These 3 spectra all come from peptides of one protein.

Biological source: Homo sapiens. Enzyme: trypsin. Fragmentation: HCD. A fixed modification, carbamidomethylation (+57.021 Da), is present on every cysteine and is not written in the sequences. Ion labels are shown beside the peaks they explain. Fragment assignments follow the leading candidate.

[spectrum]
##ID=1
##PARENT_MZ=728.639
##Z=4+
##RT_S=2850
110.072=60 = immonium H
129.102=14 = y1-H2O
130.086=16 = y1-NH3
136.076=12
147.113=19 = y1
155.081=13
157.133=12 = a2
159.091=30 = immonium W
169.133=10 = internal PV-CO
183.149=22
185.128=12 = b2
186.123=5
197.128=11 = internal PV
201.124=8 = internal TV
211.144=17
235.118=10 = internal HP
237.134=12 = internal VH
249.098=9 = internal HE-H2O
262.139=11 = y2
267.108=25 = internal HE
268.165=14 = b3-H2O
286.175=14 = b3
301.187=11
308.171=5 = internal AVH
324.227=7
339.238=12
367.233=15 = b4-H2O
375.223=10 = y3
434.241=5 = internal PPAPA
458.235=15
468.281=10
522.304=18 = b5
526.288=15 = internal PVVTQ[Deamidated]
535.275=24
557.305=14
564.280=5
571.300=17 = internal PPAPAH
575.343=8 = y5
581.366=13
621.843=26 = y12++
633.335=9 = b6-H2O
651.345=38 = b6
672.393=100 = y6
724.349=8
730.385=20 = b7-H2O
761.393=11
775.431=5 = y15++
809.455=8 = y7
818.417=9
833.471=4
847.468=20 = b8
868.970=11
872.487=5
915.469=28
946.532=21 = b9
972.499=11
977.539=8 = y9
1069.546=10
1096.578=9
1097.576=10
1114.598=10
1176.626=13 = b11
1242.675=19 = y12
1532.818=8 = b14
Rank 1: LATVHEPVVTQ[Deamidated]WAVHPPAPAHPSLLDK - high, 98%

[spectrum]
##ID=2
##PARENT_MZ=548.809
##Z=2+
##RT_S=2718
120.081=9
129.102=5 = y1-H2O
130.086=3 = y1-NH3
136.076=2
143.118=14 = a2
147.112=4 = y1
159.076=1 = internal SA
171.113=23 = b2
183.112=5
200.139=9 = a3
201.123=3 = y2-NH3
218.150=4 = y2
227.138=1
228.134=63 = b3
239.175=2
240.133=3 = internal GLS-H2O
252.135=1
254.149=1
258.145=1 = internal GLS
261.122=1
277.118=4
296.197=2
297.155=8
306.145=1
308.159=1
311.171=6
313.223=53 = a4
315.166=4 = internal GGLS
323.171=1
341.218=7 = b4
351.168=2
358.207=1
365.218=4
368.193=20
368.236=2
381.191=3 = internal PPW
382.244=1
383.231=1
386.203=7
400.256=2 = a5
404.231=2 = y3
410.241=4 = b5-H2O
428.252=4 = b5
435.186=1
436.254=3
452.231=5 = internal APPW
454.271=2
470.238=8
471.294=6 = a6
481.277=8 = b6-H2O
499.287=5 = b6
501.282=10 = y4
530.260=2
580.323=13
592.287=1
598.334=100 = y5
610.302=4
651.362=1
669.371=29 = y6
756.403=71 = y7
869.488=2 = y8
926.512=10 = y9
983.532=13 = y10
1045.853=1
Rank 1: LGGLSAPPWAK - high, 99%

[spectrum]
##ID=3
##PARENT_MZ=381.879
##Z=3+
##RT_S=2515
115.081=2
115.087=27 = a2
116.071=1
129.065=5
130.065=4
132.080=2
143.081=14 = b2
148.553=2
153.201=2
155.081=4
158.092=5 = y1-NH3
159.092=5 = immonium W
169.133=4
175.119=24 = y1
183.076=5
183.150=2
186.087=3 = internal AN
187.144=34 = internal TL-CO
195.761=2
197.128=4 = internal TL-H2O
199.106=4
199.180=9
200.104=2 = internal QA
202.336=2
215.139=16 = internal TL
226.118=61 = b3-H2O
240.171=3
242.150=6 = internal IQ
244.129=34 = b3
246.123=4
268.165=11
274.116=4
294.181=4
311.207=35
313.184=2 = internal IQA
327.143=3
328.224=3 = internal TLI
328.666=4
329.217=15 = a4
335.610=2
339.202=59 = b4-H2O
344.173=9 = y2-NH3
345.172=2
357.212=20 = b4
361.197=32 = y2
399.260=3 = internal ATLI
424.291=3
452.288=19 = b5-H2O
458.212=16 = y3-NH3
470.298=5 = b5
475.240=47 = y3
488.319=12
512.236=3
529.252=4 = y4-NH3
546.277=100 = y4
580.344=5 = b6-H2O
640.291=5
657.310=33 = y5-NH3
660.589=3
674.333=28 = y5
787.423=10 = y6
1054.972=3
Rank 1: AATLIQANWR - high, 99%

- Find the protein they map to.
  IQ domain-containing protein N (IQCN, Q9H0B3).

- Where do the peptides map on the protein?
  LATVHEPVVTQWAVHPPAPAHPSLLDK (20-46), AATLIQANWR (106-115), LGGLSAPPWAK (788-798).

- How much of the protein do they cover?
  The covered part amounts to 48 of 1180 residues (4%).